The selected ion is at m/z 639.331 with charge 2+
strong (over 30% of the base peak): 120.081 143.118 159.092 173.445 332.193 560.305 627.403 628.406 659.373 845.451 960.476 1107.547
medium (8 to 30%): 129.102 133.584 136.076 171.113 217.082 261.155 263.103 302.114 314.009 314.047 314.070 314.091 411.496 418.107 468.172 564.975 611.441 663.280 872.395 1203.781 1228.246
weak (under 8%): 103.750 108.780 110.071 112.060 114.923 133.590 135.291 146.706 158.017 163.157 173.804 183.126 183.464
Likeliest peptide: AVFDWVDIAGGK, probability 0.99
Molecular formula: C60H88N14O17
Bonds covered: 7 of 11
Taxon: Homo sapiens
Observed mass: 1276.647 Da
Residues the ladder does not order: A1-V2, D7-I8, G10-K12
Annotated peaks: imm(F) = 120.081, y1-18 = 129.102, a2 = 143.118, imm(W) = 159.092, b2 = 171.113, y3 = 261.155, internal-FD = 263.103, internal-DW = 302.114, y4 = 332.193, y6 = 560.305, y7 = 659.373, y8 = 845.451, y9 = 960.476, y10 = 1107.547

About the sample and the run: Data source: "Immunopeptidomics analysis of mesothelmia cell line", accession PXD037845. Species: Homo sapiens. The spectra come from peptides that were not subjected to protease digestion. Mass spectrometer used: Orbitrap Fusion.